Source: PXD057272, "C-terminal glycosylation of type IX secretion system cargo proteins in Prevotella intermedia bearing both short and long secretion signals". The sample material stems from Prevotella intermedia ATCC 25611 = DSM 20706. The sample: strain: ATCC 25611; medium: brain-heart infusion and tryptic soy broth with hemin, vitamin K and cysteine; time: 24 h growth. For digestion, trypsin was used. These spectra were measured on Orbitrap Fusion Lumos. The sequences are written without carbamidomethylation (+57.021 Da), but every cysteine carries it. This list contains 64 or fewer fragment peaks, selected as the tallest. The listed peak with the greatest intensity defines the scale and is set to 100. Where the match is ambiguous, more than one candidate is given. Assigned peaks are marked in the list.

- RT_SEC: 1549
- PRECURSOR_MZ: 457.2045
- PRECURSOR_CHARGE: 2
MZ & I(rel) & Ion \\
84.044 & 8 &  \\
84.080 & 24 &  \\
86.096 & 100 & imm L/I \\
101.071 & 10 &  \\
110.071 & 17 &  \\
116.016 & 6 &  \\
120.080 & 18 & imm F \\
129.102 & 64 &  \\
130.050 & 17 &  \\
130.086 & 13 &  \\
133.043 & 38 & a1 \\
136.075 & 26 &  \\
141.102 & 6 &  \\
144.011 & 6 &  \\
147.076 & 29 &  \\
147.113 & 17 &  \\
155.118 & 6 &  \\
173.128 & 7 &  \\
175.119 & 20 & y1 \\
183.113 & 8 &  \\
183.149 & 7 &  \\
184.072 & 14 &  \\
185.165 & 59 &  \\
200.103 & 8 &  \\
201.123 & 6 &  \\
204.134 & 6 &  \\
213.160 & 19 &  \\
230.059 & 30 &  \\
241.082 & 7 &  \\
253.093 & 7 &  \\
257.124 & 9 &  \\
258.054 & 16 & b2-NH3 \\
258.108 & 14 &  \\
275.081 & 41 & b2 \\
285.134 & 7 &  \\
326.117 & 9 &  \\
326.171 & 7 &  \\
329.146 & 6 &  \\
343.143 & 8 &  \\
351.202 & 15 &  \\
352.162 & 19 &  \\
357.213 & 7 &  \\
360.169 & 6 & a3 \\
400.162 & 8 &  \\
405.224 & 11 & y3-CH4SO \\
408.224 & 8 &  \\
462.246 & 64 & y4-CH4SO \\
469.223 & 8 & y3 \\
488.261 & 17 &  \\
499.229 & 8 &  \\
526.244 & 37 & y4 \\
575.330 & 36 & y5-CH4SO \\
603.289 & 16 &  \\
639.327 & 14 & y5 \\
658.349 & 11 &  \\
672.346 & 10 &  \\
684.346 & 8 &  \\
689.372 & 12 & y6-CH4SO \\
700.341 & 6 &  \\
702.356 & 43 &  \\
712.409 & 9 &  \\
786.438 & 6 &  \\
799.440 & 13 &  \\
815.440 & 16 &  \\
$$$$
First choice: CNIGFM(+15.99)R (0.99)
Calculated monoisotopic mass: 912.3946 Da; Bonds covered: 4 of 6; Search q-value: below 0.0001; Residues the ladder does not order: C1-N2, F5-M6
Another precursor seems to contribute: VLVDHFGK (2+, m/z 457.76): y1 147.11, y2 204.13, b2 213.16, y3 351.20, y4 488.26, y5 603.29, y6 702.36, y7 815.44